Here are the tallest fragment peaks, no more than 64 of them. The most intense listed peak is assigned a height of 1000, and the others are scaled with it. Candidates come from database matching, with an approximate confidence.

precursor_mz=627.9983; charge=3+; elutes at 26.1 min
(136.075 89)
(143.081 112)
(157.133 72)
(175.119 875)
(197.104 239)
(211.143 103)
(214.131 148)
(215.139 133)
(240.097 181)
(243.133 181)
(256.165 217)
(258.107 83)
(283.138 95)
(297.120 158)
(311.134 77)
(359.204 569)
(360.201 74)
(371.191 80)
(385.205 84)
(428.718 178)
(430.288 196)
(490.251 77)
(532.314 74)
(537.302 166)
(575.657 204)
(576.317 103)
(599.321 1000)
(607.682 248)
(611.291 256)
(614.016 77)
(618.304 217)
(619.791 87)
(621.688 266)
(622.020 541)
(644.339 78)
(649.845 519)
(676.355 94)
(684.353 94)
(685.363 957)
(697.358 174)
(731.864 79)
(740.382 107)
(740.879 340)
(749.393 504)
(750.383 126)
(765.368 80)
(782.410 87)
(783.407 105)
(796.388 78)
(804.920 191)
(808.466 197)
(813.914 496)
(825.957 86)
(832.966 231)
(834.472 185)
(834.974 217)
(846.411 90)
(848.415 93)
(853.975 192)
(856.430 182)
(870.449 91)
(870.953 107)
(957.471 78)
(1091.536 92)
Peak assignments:
175.12 y1+
430.29 y3+
599.32 y12++
649.85 y13++
749.39 y15++
813.91 y16++
870.45 y17++
143.08 b2+
256.17 b3+
385.21 b4+
782.41 b8+
676.36 y14-H2O++
740.38 y15-H2O++
740.88 y15-NH3++
215.14 internal LE-CO
240.10 internal EQ-H2O
243.13 internal LE
258.11 internal EQ
371.19 internal LEQ
870.95 y17++ iso1
Match: AALEQATPAGSATAPDVRR
Match confidence: probable
Calculated mass: 1880.9704 Da
Intensity explained: 42%
Neutral mass: 1880.973 Da

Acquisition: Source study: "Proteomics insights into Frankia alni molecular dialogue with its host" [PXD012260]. The sample comes from Frankia alni ACN14a. Experimental condition: strain: ACN14a. The digesting enzyme was trypsin. Measured on Q Exactive.